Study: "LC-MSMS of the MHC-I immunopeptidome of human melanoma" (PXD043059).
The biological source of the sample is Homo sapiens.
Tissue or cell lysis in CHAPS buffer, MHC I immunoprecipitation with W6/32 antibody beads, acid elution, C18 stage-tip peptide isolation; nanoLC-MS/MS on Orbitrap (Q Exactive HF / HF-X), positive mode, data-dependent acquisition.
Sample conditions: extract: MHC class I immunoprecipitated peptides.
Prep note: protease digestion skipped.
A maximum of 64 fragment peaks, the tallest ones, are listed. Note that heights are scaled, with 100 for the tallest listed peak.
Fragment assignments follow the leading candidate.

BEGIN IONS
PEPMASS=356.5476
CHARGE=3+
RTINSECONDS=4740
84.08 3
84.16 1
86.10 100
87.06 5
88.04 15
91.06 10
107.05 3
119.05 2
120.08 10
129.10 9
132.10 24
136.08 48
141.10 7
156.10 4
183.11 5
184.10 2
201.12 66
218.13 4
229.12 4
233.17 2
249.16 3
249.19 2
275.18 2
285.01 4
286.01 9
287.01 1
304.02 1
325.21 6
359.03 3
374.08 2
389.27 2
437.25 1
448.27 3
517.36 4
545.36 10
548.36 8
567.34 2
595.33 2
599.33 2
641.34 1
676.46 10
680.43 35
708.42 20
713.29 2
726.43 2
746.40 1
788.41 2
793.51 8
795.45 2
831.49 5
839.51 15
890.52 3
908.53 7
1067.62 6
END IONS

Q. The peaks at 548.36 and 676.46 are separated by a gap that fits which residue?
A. Subtraction gives 128.10, which matches the residue mass of lysine (K) (128.09).

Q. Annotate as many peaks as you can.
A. 132.10 -> y1 +L | 548.36 -> y4 +RFI | 676.46 -> y5 +K | 839.51 -> y6 +Y | 229.12 -> b2 +DL | 88.04 -> a1 | 201.12 -> a2 | 1067.62 -> parent | 448.27 -> int YKR | 545.36 -> int KRFI | 595.33 -> int YKRF | 84.08 -> imm. K-NH3 | 86.10 -> imm. L/I | 120.08 -> imm. F | 136.08 -> imm. Y

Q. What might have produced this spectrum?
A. {"DLYKRFIL": 0.98}

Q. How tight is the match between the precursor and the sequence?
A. The deviation from the calculated m/z of 356.5464 is +3.2 ppm.

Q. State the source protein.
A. DNA repair protein XRCC4 (XRCC4, Q13426), residues 175 to 182.